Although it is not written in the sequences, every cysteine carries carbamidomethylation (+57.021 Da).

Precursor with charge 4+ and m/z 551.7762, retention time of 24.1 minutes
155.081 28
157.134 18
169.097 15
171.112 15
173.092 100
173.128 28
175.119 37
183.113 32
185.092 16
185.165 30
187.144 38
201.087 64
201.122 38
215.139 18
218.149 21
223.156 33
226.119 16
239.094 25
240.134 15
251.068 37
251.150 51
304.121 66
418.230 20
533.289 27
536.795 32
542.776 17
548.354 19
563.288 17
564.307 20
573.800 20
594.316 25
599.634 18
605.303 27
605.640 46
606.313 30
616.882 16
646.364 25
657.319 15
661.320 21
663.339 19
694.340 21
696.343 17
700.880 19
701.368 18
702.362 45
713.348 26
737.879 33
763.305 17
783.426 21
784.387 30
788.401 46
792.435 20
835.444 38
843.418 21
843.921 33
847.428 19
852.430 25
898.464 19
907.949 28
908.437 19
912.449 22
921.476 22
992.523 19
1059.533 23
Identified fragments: 218.149: y2 | 533.289: y5 | 646.364: y6 | 783.426: y7 | 1059.533: y9 | 594.316: y10 2+ | 702.362: y12 2+ | 737.879: y13 2+ | 788.401: y14 2+ | 852.430: y15 2+ | 201.087: b2 | 201.122: y2-NH3 | 843.418: y15-H2O 2+ | 843.921: y15-NH3 2+ | 907.949: y16-NH3 2+ | 173.092: a2
Possible identities:
* AETAQQTASEKFEHISEVAK | almost certain
Modifications: none
Cleavages seen: 11 of 19
Peptide ends: one end was not made by the enzyme

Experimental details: Sample organism: Pocillopora acuta. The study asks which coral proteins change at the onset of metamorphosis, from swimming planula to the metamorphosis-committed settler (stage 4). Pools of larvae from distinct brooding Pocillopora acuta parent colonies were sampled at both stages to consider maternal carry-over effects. The protease here was trypsin. Spectra from Q Exactive HF, fragmentation method HCD.